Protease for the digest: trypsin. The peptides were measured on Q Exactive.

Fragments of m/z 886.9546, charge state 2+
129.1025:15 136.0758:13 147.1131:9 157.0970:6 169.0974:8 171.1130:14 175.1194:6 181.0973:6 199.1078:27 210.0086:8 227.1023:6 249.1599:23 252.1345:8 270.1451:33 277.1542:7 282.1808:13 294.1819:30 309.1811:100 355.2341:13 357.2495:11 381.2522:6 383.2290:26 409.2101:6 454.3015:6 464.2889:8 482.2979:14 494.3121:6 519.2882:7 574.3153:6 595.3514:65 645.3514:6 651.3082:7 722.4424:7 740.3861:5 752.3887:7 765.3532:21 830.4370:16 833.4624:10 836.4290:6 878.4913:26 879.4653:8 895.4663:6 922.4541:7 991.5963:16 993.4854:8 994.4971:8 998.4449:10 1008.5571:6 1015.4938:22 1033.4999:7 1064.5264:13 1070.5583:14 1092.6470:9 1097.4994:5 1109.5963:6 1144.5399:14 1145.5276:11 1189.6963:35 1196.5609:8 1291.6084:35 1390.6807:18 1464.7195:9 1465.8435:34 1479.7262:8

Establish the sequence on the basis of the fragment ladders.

The neutral mass is 1771.895 Da for the 2+ precursor at m/z 886.9546.

y ladder as read from the C-terminus, with water plus a proton (19.018) as the base:
y1 147.1131: +128.0953 = K
y2 294.1819: +147.0688 = F
y3 409.2101: +115.0282 = D
y5 651.3082: +242.0981 = tentatively N + Q, order unknown
y6 765.3532: +114.0450 = N
y8 1015.4938: +250.1406 = tentatively H + L/I, order unknown
y9 1144.5399: +129.0461 = E
y10 1291.6084: +147.0685 = F
y11 1390.6807: +99.0723 = V
Subtract the last y ion from the whole peptide (MH+): 382.22 = unidentified residues

b series, reading in from the N-terminus, initial value a proton (1.007):
b2 199.1078: +198.1005 = tentatively P + T, order unknown
b3 270.1451: +71.0373 = A
b4 383.2290: +113.0839 = L/I
b5 482.2979: +99.0689 = V
b(n) 895.4663: +413.1684 = unidentified residues
b(n) 1008.5571: +113.0908 = L/I
b(n) 1479.7262: +471.1691 = unidentified residues
Last b ion to MH+ minus water: 275.17 = tentatively F + K, order unknown

The complement of y 1015.4938 lies 137.05 from b 895.4663: H

From these steps alone: [198.1005 Da]ALVFEHLN[242.0981 Da]DFK. Mass does not tell L from I, so L stands for either.

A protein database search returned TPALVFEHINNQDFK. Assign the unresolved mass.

- TP: calculated 198.100, observed 198.1005
- NQ: calculated 242.102, observed 242.0981
Total: 1771.889 Da calculated, 1771.895 Da from the precursor.

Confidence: 99%
Peak identities: 129.1025 y1-H2O; 147.1131 y1; 171.1130 a2; 181.0973 b2-H2O; 199.1078 b2; 252.1345 b3-H2O; 270.1451 b3; 277.1542 y2-NH3; 282.1808 internal PAL; 294.1819 y2; 355.2341 a4; 381.2522 internal PALV; 383.2290 b4; 409.2101 y3; 454.3015 a5; 464.2889 b5-H2O; 482.2979 b5; 651.3082 y5; 752.3887 y12 2+; 765.3532 y6; 836.4290 y14 2+; 895.4663 b8; 1008.5571 b9; 1015.4938 y8; 1144.5399 y9; 1291.6084 y10; 1390.6807 y11; 1479.7262 b13